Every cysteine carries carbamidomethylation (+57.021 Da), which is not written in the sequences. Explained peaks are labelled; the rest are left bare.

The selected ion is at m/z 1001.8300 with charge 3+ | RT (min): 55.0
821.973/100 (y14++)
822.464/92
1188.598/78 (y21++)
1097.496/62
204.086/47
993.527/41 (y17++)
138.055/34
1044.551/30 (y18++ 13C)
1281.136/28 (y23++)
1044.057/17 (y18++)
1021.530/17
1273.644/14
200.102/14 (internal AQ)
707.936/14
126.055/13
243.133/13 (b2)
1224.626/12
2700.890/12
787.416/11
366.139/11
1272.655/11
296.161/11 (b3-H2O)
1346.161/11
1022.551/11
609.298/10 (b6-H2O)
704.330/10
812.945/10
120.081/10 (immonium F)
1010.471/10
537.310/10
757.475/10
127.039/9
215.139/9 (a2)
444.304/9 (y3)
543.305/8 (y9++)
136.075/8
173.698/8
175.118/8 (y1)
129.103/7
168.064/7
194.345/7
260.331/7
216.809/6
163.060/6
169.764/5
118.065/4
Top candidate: ELAQNASSDTPMDPVTFIQTLPSDLRR as its M+1 isotope (highly likely, 90%)
Mods: none; Protein: E3 ubiquitin-protein ligase HUWE1 (HUWE1, Q7Z6Z7); Taxon: Homo sapiens; Residues the ladder does not order: E1-L2, A3-Q4, N5-A6, S7-D9, P11-D13, P14-I18, Q19-D24, L25-R26

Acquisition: Source species: Homo sapiens. Proteolysis was carried out with trypsin. Fragmentation mode: HCD.